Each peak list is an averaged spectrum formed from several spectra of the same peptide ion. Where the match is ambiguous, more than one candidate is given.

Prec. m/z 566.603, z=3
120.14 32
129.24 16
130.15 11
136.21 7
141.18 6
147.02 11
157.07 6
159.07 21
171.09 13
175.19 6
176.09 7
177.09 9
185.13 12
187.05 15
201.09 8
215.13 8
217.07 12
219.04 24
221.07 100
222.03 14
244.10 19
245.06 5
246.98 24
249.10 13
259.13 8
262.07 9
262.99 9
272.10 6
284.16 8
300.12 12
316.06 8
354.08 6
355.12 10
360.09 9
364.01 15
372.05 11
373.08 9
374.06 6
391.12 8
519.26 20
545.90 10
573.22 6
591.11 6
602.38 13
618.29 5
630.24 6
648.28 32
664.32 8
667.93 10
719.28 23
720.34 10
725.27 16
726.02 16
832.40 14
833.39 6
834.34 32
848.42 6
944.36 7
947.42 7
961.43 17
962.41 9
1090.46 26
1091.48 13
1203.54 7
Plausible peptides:
1. TFDMIEEIAEKEDK: 99%
PTMs: none
Calculated mass: 1696.7866 Da
Explained intensity: 46%
Order not fixed by the main ion series: T1-F2, I8-A9
Explained peaks: 120.14: immonium F, 147.02: y1, 221.07: a2, 244.10: y2-H2O, 249.10: b2, 262.07: y2, 391.12: y3, 519.26: y4, 545.90: y9²⁺, 602.38: y10²⁺, 630.24: y5-H2O, 648.28: y5, 667.93: y11²⁺, 725.27: y12²⁺, 832.40: y7, 833.39: y7+i, 961.43: y8, 962.41: y8+i, 1090.46: y9, 1091.48: y9+i, 1203.54: y10

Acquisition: Sample source (organism): Zea mays. The fragments were produced by HCD. Expect fragment mass errors of up to 0.5 m/z.